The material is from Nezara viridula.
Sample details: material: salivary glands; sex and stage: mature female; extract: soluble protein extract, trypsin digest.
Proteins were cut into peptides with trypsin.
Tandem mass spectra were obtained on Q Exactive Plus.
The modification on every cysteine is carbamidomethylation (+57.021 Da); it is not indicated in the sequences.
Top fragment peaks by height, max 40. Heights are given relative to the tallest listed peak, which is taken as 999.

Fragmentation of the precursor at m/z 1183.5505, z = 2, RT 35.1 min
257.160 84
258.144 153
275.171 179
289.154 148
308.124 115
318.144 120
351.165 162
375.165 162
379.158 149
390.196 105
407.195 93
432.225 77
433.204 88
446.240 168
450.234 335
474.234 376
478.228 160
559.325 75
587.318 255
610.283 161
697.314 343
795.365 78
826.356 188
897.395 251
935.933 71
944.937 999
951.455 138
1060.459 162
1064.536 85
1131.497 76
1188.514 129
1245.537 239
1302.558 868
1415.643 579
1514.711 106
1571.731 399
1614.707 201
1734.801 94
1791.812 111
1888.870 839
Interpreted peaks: 257.160 y2-H2O, 258.144 b3, 275.171 y2, 308.124 int SGY, 318.144 int GYP, 375.165 int GYPG, 379.158 int ASGY, 390.196 y3, 450.234 a5, 474.234 int PGYGV, 478.228 b5, 587.318 int PGYGVI, 610.283 y5, 697.314 y6, 795.365 b8, 826.356 y7, 897.395 y8, 935.933 y19-H2O++, 944.937 y19++, 951.455 b10, 1060.459 y9, 1064.536 b11, 1131.497 y10, 1188.514 y11, 1245.537 y12, 1302.558 y13, 1415.643 y14, 1514.711 y15, 1571.731 y16, 1734.801 y17, 1791.812 y18, 1888.870 y19
Best candidate: VASGYPGYGVIGGGAYAESGYDQK, 99%
PTMs: none | Chemical formula: C106H152N26O36 | Share of listed intensity explained: 89% | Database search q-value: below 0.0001